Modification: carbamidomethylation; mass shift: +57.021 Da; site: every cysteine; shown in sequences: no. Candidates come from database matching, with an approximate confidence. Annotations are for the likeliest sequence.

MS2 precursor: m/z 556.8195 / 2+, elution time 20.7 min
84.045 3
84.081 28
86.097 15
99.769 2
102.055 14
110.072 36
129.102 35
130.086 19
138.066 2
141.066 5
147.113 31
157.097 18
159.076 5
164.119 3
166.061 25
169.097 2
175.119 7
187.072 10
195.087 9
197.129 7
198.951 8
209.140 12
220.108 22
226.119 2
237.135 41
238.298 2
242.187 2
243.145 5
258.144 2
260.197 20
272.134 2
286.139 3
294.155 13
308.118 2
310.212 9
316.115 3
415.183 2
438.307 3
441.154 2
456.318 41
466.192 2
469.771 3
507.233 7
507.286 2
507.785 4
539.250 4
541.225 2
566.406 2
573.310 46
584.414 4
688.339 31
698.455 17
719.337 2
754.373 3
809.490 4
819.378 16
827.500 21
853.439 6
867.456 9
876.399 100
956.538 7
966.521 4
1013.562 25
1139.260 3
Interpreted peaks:
147.113: y1+ +K
260.197: y2+ +L
456.318: y4+ +PV
584.414: y5+ +K
698.455: y6+ +N
827.500: y7+ +E
956.538: y8+ +E
1013.562: y9+ +G
507.286: y9++
157.097: b2+ +VG
286.139: b3+ +E
415.183: b4+ +E
754.373: b7+ +NKP
853.439: b8+ +V
966.521: b9+ +L
130.086: y1-NH3+
242.187: y2-H2O+
438.307: y4-H2O+
809.490: y7-H2O+
469.771: y8-H2O++
129.102: a2+
258.144: a3+
310.212: int(PVL)
316.115: int(GEE)
84.045: imm E-H2O
84.081: imm K-NH3
86.097: imm L/I
102.055: imm E
Proposed sequence: VGEENKPVLK [near certain]
Modifications: none; Bonds covered: 9 of 9; Order not fixed by the main ion series: none

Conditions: The origin of the sample is Schistosoma mansoni. The study maps the proteins of the esophagus and gut of adult Schistosoma mansoni to find vaccine candidates targeted by protective immunity. Dissected esophageal fragments and male heads were compared by shotgun proteomics with the posterior third of the male body, used as a reference proteome for relative quantification. Experimental condition: material: esophageal fragment; time: adult, 45 days after mouse infection. Digest: trypsin.